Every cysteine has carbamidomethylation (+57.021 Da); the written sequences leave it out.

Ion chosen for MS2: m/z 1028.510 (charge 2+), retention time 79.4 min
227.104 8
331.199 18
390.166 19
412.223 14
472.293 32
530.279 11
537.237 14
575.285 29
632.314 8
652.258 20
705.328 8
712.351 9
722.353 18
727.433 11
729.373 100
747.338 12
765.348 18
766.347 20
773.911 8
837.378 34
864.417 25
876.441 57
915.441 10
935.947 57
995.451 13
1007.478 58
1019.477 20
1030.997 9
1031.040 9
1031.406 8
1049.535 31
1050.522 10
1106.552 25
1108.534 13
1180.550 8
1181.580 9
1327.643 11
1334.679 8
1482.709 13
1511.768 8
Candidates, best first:
- GKPEYFDLVMFPCPSIR - confident, 99%
Modified residues: only the fixed ones
Elemental formula: C95H142N22O25S2
Bonds covered: 11 of 16
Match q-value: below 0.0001
Precursor neutral mass: 2055.005 Da
Stretches of unproven order: G1-K2, P3-E4, P14-R17
Ions assigned:
- 729.373: y6
- 1007.478: y8
- 935.947: y15^2
- 876.441: y7
- 837.378: b7
- 472.293: y4
- 1049.535: b9
- 575.285: b5
- 1106.552: y9
- 390.166: int. PEY
- 722.353: b6
- 765.348: int. PEYFDL
- 537.237: int. PEYF
- 412.223: b4
- 1327.643: b11
- 712.351: y6-NH3
- 632.314: y5
- 705.328: b6-NH3
- 1334.679: y11
- 227.104: int. PE

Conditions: The sample derives from Adineta vaga. The proteins underwent trypsin digestion. The data come from timsTOF Pro.